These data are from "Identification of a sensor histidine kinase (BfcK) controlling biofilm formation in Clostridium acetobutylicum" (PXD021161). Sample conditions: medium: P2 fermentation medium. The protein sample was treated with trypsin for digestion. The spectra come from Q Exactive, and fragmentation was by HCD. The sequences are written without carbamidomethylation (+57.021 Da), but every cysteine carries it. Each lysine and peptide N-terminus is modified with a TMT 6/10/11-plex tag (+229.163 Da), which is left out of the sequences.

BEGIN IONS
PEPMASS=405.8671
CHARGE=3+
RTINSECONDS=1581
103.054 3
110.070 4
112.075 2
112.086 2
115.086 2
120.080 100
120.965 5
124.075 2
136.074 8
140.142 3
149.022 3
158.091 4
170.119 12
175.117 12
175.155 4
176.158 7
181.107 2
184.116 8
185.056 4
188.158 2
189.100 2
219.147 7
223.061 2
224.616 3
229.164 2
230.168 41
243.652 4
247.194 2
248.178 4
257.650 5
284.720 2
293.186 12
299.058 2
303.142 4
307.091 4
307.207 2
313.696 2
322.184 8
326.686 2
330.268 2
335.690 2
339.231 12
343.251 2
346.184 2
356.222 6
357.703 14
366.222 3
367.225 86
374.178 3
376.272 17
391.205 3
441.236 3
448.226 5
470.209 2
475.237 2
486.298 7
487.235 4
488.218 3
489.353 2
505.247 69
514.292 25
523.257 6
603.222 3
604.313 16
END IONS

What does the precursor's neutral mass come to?
Taking the proton mass 1.00728 off the m/z and then multiplying by 3 gives 1214.579 Da.

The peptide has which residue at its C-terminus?
R, that is, arginine.

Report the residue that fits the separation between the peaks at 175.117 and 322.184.
A gap of 147.067 fits phenylalanine (F), residue mass 147.068.

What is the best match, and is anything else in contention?
HFVGGS[+79.9663]FR 0.99

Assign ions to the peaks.
immonium F 120.080, b1 367.225, y5-H3PO4 505.247, intact tag 230.168, b2 514.292, y6-H3PO4 604.313, a1 339.231, y1 175.117, b1(2+) 184.116, y2 322.184, a2 486.298, y4-H3PO4 448.226, b2(2+) 257.650, immonium H 110.070, y1-NH3 158.091, y3-H3PO4 391.205, y4-H3PO4(2+) 224.616, y5 603.222, immonium R-NH3 112.086, b4-H2O(2+) 326.686, b4(2+) 335.690

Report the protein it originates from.
Prephenate dehydrogenase (CA_C0893, Q97KM4), residues 214 to 221.

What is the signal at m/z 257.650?
m/z 257.650 = b2(2+); the first 2 residues (HF), charge 2+.

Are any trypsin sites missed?
Missed sites: 0.